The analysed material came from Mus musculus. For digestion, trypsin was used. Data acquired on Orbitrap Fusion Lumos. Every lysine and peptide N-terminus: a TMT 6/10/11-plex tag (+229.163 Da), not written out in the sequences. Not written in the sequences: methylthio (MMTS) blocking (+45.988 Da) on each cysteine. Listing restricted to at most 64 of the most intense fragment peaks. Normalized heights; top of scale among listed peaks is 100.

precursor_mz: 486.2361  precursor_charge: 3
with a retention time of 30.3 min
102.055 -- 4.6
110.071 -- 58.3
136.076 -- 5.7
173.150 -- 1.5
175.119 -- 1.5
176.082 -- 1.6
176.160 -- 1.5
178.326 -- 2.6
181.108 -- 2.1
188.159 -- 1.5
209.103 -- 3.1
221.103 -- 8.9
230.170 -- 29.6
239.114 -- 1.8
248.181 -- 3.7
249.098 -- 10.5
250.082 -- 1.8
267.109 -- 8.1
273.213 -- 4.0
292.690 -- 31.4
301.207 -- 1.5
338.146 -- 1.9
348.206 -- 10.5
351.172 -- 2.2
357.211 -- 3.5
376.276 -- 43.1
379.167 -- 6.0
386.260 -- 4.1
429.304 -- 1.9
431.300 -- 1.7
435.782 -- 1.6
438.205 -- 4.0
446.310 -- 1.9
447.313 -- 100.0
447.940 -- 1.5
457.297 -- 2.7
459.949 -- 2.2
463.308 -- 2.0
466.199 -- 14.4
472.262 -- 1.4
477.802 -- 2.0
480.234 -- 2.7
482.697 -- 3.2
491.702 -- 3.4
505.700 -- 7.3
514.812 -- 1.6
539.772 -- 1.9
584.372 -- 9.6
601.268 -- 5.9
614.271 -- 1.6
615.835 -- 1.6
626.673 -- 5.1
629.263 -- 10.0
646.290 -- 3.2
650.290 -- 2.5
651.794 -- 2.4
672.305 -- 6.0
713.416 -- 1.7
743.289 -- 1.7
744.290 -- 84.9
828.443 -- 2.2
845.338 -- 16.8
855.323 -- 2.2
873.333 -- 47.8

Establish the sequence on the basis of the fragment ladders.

The precursor at m/z 486.2361 with charge 3+ has a neutral mass of 1455.686 Da.

y ions in order from the C-terminus, measured from water plus a proton (19.018):
y1 376.276: +357.258 = K(+229.16)
y2 447.313: +71.037 = A
y3 584.372: +137.059 = H
y4 713.416: +129.044 = E
y5 828.443: +115.027 = D
Between the last y ion and the whole peptide (MH+): 628.25 = a gap that this step does not resolve

We read the b series from the N-terminus, starting from a proton (1.007):
b1 379.167: +378.160 = C(+45.99) with the terminal +229.16
b2 466.199: +87.032 = S
b3 629.263: +163.064 = Y
b4 744.290: +115.027 = D
b5 873.333: +129.043 = E
Spacing between the final b ion and MH+ minus water: 565.35 = a gap that this step does not resolve

matched_peptide = CSYDEHAK; calculated_mass = 1455.689 Da.

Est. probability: 0.99
Peak identities:
m/z 376.276: y1
m/z 447.313: y2
m/z 584.372: y3
m/z 292.690: y3^2
m/z 713.416: y4
m/z 357.211: y4^2
m/z 828.443: y5
m/z 539.772: y7^2
m/z 379.167: b1
m/z 466.199: b2
m/z 629.263: b3
m/z 744.290: b4
m/z 873.333: b5
m/z 505.700: b6^2
m/z 429.304: y2-H2O
m/z 348.206: y4-H2O^2
m/z 855.323: b5-H2O
m/z 351.172: a1
m/z 438.205: a2
m/z 601.268: a3
m/z 845.338: a5
m/z 480.234: precursor-H2O^3
m/z 181.108: internal HA-CO
m/z 209.103: internal HA
m/z 239.114: internal EH-CO
m/z 249.098: internal EH-H2O
m/z 267.109: internal EH
m/z 338.146: internal EHA
m/z 102.055: immonium E
m/z 110.071: immonium H
m/z 136.076: immonium Y
m/z 230.170: cleaved tag